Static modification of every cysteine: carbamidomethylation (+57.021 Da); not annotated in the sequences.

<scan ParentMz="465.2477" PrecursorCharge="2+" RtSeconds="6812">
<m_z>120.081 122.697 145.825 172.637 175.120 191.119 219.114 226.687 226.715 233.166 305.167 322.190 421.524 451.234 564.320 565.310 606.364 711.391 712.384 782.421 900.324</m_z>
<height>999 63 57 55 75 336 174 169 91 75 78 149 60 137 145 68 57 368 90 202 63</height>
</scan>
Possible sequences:
1. FAFLEFR [99%]
Modifications: none
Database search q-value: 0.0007
From protein: Splicing factor U2AF 65 kDa subunit (U2AF2, P26368)
Position in protein: 197-203
Order not shown by the fragments: none
Fragment annotation: y1 at 175.120, y2 at 322.190, y3 at 451.234, y4 at 564.320, y5 at 711.391, y6 at 782.421, b2 at 219.114, y2-NH3 at 305.167, a2 at 191.119, Imm-F at 120.081

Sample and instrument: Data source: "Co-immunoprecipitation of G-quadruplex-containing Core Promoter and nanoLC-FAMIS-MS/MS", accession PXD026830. Species sampled: Homo sapiens. The peptides result from digestion with trypsin. Instrument: Orbitrap Exploris 480; fragmentation: HCD.